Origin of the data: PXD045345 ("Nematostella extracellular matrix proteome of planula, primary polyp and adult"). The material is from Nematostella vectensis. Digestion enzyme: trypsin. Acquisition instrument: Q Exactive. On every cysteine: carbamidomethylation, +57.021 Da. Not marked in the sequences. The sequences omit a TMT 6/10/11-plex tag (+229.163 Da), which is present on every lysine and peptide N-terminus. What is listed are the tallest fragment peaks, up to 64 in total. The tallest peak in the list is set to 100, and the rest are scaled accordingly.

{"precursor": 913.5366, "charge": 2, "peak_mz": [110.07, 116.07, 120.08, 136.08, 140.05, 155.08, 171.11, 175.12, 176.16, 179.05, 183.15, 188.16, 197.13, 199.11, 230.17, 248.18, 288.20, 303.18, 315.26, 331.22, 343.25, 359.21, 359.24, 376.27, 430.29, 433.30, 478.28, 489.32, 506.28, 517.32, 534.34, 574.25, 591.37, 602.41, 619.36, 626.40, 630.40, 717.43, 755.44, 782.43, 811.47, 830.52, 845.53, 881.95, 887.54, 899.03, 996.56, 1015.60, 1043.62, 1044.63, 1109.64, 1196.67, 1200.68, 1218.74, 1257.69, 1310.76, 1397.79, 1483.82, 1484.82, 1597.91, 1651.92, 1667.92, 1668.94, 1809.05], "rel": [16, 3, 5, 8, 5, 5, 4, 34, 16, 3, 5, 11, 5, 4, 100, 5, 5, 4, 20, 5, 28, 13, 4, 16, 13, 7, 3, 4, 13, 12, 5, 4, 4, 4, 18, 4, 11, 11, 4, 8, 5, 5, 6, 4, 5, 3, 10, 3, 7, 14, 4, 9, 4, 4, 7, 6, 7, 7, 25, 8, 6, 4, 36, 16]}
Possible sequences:
#1 LSSLSLGQGQGPIALR - very high
Mods: only the fixed ones
Elemental formula: C77[13C]4H141N22[15N]O24
Mass error: -2.1 ppm
Intensity explained: 47%
Bonds covered: 13 of 15
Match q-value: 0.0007
Precursor neutral mass: 1825.059 Da
Residues whose order the peaks leave open: G9-Q10, P12-I13
Assigned peaks: 230.17 is intact tag, 175.12 is y1, 343.25 is b1, 315.26 is a1, 430.29 is b2, 517.32 is b3, 717.43 is b5, 630.40 is b4, 996.56 is y10, 1196.67 is y12, 1257.69 is b11, 1483.82 is y15, 811.47 is y8, 288.20 is y2, 830.52 is b6, 887.54 is b7, 1109.64 is y11, 602.41 is a4, 626.40 is y6, 489.32 is a3, 359.24 is y3, 1200.68 is b10, 1015.60 is b8